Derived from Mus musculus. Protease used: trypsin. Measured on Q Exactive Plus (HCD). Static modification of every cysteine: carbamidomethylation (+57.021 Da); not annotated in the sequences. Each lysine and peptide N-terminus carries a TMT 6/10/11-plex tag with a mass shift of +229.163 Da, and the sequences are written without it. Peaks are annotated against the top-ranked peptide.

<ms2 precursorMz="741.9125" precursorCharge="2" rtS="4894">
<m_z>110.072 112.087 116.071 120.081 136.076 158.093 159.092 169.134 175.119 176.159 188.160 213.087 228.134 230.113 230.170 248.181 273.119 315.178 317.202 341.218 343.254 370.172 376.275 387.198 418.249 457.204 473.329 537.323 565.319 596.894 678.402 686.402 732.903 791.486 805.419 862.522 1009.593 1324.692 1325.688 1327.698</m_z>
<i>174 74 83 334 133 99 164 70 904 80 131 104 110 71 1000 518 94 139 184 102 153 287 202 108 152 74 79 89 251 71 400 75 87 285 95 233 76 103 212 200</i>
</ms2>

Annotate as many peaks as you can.
112.087 = imm. R-NH3; 120.081 = imm. F; 158.093 = y1-NH3; 175.119 = y1; 213.087 = internal-PD; 230.170 = whole tag; 273.119 = y2-NH3; 317.202 = b1; 370.172 = y3-NH3; 387.198 = y3; 418.249 = b2; 457.204 = y4-NH3; 537.323 = a3; 565.319 = b3; 678.402 = b4; 732.903 = precursor-H2O++; 791.486 = b5; 805.419 = y7; 862.522 = b6; 1009.593 = b7

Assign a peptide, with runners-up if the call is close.
STFLLAFSPDR - 99%

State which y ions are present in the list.
y1, y3 and y7.

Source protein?
Activating molecule in BECN1-regulated autophagy protein 1 (Ambra1, A2AH22), residues 55 to 65.

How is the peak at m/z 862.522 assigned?
Identity of m/z 862.522: b6 - the first 6 residues (STFLLA), charge 1+.

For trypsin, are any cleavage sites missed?
There are none.